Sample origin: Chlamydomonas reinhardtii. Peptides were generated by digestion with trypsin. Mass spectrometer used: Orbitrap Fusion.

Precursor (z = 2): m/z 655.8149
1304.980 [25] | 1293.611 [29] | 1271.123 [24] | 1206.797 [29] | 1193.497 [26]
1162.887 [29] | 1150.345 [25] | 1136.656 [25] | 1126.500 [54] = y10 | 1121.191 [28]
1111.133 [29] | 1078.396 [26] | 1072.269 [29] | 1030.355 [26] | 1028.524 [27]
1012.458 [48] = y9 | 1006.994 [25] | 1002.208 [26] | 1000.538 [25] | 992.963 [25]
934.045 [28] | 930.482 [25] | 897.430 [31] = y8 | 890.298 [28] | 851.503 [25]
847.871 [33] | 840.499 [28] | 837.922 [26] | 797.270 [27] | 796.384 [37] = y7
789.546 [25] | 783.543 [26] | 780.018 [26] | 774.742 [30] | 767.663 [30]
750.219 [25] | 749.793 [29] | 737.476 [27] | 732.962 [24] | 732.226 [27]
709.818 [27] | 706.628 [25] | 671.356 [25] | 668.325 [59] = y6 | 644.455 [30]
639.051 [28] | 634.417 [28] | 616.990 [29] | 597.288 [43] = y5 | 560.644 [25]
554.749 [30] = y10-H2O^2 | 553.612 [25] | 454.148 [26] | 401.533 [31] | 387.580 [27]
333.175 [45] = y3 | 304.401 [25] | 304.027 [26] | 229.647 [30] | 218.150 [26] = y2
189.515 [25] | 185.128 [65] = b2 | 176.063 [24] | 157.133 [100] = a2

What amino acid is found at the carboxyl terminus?
That is lysine (K).

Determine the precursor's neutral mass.
With 1.00728 as the proton mass, (m/z − 1.00728) × 2 = 1309.615 Da.

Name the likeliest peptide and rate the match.
LANDTQATYDAK, probability 0.99

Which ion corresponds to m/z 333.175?
m/z 333.175: y3, the last 3 residues (DAK), charge 1+.

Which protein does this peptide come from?
Uncharacterized protein (CHLRE_06g283800v5, A0A2K3DPU1), residues 934 to 945.